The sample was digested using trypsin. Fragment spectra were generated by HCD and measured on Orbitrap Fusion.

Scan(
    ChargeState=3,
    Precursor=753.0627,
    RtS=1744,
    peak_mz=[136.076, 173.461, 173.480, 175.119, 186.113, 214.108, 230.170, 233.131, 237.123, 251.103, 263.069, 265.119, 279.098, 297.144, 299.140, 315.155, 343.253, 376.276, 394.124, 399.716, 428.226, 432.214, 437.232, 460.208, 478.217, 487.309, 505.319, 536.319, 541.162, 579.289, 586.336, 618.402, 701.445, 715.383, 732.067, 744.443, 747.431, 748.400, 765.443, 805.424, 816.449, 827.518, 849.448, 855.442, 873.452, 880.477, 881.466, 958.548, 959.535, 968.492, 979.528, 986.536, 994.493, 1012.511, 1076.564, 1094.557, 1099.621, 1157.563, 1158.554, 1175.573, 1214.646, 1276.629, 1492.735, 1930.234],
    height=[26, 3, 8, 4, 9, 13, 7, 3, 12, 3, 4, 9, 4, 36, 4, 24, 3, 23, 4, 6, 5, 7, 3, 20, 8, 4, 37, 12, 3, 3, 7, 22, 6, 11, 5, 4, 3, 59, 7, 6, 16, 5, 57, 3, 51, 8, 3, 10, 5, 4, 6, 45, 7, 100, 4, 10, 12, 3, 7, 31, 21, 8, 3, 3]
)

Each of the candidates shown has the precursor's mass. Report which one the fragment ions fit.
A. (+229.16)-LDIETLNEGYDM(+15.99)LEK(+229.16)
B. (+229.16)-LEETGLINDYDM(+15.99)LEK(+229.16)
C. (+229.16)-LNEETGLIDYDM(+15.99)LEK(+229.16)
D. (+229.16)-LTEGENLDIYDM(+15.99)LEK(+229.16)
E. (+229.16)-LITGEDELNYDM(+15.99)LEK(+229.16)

Option C, (+229.16)-LNEETGLIDYDM(+15.99)LEK(+229.16).

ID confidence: 99%
Peak labels: [(376.276, "y1"), (505.319, "y2"), (618.402, "y3"), (765.443, "y4"), (1158.554, "y7"), (343.253, "b1"), (586.336, "b3"), (715.383, "b4"), (873.452, "b6"), (986.536, "b7"), (1099.621, "b8"), (1214.646, "b9"), (1492.735, "b11"), (487.309, "y2-H2O"), (701.445, "y4-CH4SO"), (747.431, "y4-H2O"), (979.528, "y6-CH4SO"), (1094.557, "y7-CH4SO"), (855.442, "b6-H2O"), (958.548, "a7"), (251.103, "DY-CO internal"), (263.069, "DM(+15.99) internal"), (279.098, "DY internal"), (394.124, "DYD internal"), (541.162, "DYDM(+15.99) internal"), (136.076, "immonium Y"), (230.170, "intact tag")]